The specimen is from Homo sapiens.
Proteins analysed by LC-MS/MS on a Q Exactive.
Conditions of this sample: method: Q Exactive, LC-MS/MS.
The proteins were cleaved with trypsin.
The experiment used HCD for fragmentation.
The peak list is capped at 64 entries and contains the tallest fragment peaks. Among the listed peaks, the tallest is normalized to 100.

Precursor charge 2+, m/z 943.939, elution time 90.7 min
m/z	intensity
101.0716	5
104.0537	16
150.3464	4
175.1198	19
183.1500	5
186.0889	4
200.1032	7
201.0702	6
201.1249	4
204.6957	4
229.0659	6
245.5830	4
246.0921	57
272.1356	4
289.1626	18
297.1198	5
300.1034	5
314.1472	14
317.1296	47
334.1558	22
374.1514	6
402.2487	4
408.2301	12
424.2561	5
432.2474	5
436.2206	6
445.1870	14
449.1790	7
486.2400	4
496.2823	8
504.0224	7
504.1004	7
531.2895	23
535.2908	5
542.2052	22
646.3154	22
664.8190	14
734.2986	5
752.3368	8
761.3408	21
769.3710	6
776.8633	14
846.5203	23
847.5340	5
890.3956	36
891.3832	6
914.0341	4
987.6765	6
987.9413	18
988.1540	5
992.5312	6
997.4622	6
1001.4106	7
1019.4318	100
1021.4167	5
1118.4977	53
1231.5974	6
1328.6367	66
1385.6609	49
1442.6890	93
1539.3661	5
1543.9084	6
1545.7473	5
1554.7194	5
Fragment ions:
175.1198 y1 +R
289.1626 y2 +N
402.2487 y3 +I
531.2895 y4 +E
646.3154 y5 +D
761.3408 y6 +D
890.3956 y7 +E
1019.4318 y8 +E
1118.4977 y9 +V
1231.5974 y10 +I
1328.6367 y11 +P
664.8190 y11 2+
1385.6609 y12 +G
1442.6890 y13 +G
246.0921 b2 +MN
317.1296 b3 +A
445.1870 b4 +Q
769.3710 b8
272.1356 y2-NH3
1001.4106 y8-H2O
776.8633 y14-H2O 2+
229.0659 b2-NH3
300.1034 b3-NH3
542.2052 b6-NH3
752.3368 b8-NH3
186.0889 NA internal
200.1032 AQ internal
314.1472 NAQ internal
101.0716 immonium Q
104.0537 immonium M
Putative peptide: MNAQGGPIVEEDDEINR
Confidence: firm, 99%
Mods: none | Bond coverage: 15 of 16 | Source protein: Homocysteine-responsive endoplasmic reticulum-resident ubiquitin-like domain member 1 protein (HERPUD1, Q15011) | Organism: Homo sapiens